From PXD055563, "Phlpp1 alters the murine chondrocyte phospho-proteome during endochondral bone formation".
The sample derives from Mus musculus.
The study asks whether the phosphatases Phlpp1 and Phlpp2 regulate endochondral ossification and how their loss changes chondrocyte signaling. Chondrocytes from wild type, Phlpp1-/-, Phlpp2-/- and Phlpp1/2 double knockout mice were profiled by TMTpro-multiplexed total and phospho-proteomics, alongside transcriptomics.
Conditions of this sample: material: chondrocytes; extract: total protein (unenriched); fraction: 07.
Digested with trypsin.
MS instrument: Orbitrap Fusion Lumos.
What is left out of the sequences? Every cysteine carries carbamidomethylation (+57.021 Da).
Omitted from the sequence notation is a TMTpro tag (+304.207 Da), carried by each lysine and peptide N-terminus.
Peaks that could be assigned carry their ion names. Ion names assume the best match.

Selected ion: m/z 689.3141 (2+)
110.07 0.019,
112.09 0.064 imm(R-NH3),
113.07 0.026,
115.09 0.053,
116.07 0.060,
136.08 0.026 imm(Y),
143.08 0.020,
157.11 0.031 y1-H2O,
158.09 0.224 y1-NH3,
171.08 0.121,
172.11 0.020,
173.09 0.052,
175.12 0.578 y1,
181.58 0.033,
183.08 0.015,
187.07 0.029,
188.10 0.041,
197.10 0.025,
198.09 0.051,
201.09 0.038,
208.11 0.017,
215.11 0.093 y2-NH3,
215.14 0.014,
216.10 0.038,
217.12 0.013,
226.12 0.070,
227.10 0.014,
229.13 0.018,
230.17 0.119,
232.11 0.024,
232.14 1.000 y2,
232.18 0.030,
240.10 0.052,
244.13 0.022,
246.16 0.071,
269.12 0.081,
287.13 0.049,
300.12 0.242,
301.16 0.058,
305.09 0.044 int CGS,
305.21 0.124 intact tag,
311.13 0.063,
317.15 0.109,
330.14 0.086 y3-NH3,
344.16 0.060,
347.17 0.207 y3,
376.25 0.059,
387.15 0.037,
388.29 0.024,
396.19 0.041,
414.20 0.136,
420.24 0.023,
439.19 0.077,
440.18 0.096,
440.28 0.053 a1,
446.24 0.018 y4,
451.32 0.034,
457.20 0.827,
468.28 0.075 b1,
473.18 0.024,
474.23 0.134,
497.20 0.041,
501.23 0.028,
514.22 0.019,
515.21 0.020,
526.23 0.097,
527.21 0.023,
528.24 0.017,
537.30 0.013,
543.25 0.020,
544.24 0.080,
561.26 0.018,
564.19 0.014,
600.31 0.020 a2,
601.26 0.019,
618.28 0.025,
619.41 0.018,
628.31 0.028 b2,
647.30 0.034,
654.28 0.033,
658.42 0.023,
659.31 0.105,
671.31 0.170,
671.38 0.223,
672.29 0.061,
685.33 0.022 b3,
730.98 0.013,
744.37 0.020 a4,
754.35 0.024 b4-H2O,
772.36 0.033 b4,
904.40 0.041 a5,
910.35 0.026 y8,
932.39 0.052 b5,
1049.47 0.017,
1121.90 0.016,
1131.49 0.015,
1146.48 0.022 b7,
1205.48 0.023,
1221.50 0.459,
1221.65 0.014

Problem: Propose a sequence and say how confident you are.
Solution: YCGSCVDGR - confident, 99%

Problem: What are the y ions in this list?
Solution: y1, y2, y3, y4 and y8.